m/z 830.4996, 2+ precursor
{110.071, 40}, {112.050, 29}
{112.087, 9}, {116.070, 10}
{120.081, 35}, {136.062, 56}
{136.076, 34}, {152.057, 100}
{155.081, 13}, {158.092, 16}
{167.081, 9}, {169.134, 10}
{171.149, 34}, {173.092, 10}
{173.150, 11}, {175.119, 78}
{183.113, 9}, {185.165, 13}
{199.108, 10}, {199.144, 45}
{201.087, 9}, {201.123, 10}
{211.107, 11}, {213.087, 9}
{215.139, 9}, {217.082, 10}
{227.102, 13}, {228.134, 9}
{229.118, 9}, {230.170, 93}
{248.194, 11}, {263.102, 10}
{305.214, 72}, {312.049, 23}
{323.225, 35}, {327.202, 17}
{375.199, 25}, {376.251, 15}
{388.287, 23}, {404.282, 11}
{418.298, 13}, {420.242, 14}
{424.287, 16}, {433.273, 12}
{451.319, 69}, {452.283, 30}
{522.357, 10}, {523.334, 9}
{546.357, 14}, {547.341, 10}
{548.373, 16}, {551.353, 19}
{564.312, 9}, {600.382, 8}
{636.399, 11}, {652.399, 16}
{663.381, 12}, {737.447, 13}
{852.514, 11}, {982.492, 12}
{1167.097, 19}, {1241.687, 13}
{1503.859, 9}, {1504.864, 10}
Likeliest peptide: (+304.21)-FVTLSATNAK(+304.21) (confident)
Elemental formula: C63[13C]14H128N14[15N]4O21
Precursor mass error: -0.4 ppm
Explained intensity: 22%
Cleavages seen: 8 of 9
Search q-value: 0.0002
Measured neutral mass: 1658.985 Da
Order taken from the database: L4-S5
What each peak is:
305.214: intact tag
451.319: y(1)
120.081: immonium F
452.283: b(1)
551.353: b(2)
652.399: b(3)
424.287: a(1)
737.447: y(4)
852.514: b(5)
636.399: y(3)
522.357: y(2)

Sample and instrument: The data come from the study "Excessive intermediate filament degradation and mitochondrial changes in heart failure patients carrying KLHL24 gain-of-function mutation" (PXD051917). The sample is from Homo sapiens. Digestion: trypsin. Spectra from Orbitrap Exploris 480, fragmentation method HCD.